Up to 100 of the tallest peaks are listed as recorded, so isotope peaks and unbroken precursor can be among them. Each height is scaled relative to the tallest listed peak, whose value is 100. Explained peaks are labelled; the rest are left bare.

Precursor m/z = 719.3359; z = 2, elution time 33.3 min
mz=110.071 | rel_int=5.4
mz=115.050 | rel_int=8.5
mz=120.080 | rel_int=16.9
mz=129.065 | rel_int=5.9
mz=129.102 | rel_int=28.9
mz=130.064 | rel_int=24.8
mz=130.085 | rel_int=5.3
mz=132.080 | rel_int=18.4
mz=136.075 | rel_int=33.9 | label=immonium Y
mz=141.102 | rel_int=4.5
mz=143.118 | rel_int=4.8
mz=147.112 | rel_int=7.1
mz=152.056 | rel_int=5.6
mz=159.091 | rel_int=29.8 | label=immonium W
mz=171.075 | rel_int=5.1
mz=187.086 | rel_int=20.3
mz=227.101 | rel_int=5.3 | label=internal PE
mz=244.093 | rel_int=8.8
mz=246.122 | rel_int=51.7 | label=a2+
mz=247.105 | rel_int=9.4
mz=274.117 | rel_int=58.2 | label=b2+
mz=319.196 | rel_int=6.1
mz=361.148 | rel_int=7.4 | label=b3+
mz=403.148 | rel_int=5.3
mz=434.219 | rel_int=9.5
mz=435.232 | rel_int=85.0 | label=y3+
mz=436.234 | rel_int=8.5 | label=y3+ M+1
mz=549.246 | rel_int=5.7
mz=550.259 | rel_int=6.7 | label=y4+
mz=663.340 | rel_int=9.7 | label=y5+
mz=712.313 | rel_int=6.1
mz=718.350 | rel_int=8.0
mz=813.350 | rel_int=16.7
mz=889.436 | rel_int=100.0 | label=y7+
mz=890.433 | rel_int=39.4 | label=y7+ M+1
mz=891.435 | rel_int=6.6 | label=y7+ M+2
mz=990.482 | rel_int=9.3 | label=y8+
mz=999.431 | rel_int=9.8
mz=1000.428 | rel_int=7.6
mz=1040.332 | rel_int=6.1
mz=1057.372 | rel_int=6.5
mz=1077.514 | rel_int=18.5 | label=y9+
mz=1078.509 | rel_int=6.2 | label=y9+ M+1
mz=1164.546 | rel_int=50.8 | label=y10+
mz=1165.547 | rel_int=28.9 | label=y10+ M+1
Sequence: SWSSTPELDPYR
Assignment confidence: 0.99
Modifications: none; Monoisotopic mass: 1436.6572 Da; Precursor mass error: +0.0 ppm; Residues the ladder does not order: S1-W2, P6-E7, P10-R12

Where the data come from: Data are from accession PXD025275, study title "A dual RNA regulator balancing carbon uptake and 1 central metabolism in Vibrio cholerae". Species sampled: Vibrio cholerae O1 biovar El Tor str. N16961. Conditions of this sample: material: cell lysate immunoprecipitate; genotype: wild type with SPA-tagged vcdP over-expression plasmid; treatment: anti-FLAG pull-down; medium: LB; time: mid-log phase. enzyme=trypsin. MS2 spectra: HCD, acquired on Q Exactive Plus.